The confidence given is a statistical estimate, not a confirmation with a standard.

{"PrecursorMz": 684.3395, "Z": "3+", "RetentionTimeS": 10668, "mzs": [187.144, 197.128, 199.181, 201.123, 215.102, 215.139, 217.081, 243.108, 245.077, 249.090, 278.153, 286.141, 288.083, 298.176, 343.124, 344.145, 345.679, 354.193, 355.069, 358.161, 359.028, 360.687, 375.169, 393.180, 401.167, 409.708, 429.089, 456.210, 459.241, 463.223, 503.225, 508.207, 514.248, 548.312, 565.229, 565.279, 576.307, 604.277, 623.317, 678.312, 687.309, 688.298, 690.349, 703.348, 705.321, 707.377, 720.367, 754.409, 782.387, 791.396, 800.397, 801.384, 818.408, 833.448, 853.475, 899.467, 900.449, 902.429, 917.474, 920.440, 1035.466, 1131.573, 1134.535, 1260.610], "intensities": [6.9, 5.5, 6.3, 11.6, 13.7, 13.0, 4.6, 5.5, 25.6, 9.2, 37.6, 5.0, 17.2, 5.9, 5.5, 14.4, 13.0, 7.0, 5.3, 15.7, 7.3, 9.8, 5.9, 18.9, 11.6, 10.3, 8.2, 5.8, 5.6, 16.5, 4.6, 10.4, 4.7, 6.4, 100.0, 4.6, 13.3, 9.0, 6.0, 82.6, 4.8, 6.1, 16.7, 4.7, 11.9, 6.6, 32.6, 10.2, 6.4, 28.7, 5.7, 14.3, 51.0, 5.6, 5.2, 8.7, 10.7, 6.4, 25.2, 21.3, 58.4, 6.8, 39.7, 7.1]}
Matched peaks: y2 +MK = 278.153; y3 +D = 393.180; y4 +D = 508.207; y5 +G = 565.229; y6 +L = 678.312; y7 +I = 791.396; y8 +E = 920.440; y9 +D = 1035.466; y10 +V = 1134.535; b2 +IT = 215.139; b4 +TM(ox) = 463.223; b5 +L = 576.307; b6 +N = 690.349; b7 +Q = 818.408; b8 +V = 917.474; b10 +VD = 1131.573; b11 +E = 1260.610; y3-H2O = 375.169; y8-H2O = 902.429; b2-H2O = 197.128; b3-H2O = 298.176; b7-CH4SO = 754.409; b7-H2O = 800.397; b7-NH3 = 801.384; b8-CH4SO = 853.475; b8-H2O = 899.467; b8-NH3 = 900.449; a2 = 187.144; a5 = 548.312; int. VD = 215.102; int. DE-CO = 217.081; int. NQ = 243.108; int. DE = 245.077; int. TM(ox) = 249.090; int. LGD = 286.141; int. GDD = 288.083; int. DEI = 358.161; int. LGDD = 401.167; int. M(ox)LNQ = 503.225
Top hit: ITTM(ox)LNQVVDEILGDDMK (near certain)
Calculated mass: 2049.9962 Da | Mass error: +0.2 ppm | Bonds covered: 14 of 17 | From protein: Thioredoxin reductase (trxB, Q8KE48) | Location: 197-214 | Species: Chlorobaculum tepidum
Likely co-fragmented peptide: DIDTM(ox)ILDGLIIPGGYGAAK, charge 3, m/z 683.69; its peaks: b3 = 344.145; y7 = 623.317; y8 = 720.367; y9 = 833.448

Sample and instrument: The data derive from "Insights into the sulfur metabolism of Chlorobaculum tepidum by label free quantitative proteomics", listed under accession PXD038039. organism=Chlorobaculum tepidum TLS. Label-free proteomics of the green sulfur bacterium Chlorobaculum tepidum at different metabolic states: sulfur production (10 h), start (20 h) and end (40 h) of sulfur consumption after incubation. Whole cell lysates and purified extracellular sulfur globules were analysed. The sample: material: whole cell lysate; time: 40 hours post incubation. Proteolytic enzyme: trypsin. Ions fragmented via HCD.